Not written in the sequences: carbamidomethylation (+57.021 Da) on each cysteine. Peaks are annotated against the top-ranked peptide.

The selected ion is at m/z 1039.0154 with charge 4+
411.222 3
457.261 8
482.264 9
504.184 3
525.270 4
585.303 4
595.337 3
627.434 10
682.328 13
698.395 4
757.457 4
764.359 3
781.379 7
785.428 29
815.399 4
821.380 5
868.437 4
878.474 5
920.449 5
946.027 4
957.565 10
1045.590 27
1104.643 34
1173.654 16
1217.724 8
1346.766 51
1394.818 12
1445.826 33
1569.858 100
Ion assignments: y4 at 457.261 | y5 at 585.303 | y6 at 698.395 | y9 at 1045.590 | y10 at 1173.654 | y14 at 1569.858 | y14++ at 785.428 | int PLAE at 411.222 | int PLAEA at 482.264 | int PLADQ at 525.270
Rank 1: S(ph)DSM(ox)TFLGCIPPNPFEVPLAEAIPLADQPHLLQPNAR isolated at M+1
Confidence: 0.25
Alternative assignments: SDS(ph)M(ox)TFLGCIPPNPFEVPLAEAIPLADQPHLLQPNAR isolated at M+1, 0.20; SDSM(ox)T(ph)FLGCIPPNPFEVPLAEAIPLADQPHLLQPNAR isolated at M+1, 0.10
Same sequence; the site is what is uncertain.
Precursor neutral mass: 4152.032 Da (M+1 peak)

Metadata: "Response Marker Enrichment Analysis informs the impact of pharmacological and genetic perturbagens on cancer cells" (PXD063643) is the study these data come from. Species sampled: Homo sapiens. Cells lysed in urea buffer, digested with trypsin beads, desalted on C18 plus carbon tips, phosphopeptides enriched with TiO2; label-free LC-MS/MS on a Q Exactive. Recorded for this sample: strain: P31/FUJ; material: acute myeloid leukaemia cell line cells; health: acute myeloid leukaemia; treatment: cytarabine; dose: 2 µM; time: 24 h; extract: phosphopeptide enrichment (TiO2). The protease here was trypsin. Analysis was carried out on Q Exactive.